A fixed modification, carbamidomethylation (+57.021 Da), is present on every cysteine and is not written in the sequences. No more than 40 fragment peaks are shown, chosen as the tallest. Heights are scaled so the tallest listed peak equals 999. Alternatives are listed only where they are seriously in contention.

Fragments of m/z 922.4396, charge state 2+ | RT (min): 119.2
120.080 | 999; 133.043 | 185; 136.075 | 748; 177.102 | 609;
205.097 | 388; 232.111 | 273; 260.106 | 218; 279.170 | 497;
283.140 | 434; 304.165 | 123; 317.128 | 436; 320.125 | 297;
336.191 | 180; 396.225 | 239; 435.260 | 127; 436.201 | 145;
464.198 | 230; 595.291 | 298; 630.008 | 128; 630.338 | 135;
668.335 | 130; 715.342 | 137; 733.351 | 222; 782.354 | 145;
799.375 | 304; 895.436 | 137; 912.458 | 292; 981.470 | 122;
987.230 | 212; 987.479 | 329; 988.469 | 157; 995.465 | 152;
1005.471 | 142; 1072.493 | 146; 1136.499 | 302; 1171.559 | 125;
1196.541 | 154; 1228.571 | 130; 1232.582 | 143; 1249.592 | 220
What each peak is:
120.080  imm(F)
133.043  imm(C(cam))
136.075  imm(Y)
177.102  GF-CO internal
205.097  GF internal
232.111  CV-CO internal
260.106  CV internal
279.170  y2
283.140  PGQ internal
304.165  VGF internal
317.128  CVG internal
320.125  b3-H2O
336.191  y3
396.225  PGQI internal
435.260  y4
464.198  CVGF internal
595.291  y5
715.342  b7-H2O
733.351  b7
1005.471  b10
1136.499  b11
1249.592  b12
Interpretation: SSYPGQITGNMICVGFL (90%)
Modifications: only the fixed ones
Monoisotopic mass: 1842.8644 Da
Error: +0.1 ppm
Explained intensity: 70%
Protein: Trypsin (P00761)
Residues: 158-174
Species: Sus scrofa
Order not fixed by the main ion series: S1-I7, T8-N10, F16-L17

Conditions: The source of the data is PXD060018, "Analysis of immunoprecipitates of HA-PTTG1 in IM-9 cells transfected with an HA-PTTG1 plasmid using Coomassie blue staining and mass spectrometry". organism=Homo sapiens. The sample: strain: IM-9; material: cells; genotype: overexpression of HA-PTTG1; treatment: anti-HA immunoprecipitation (bait HA-PTTG1); extract: anti-HA agarose immunoprecipitate, SDS-PAGE gel bands. The protease used was trypsin. Which instrument and fragmentation? LTQ Orbitrap and HCD.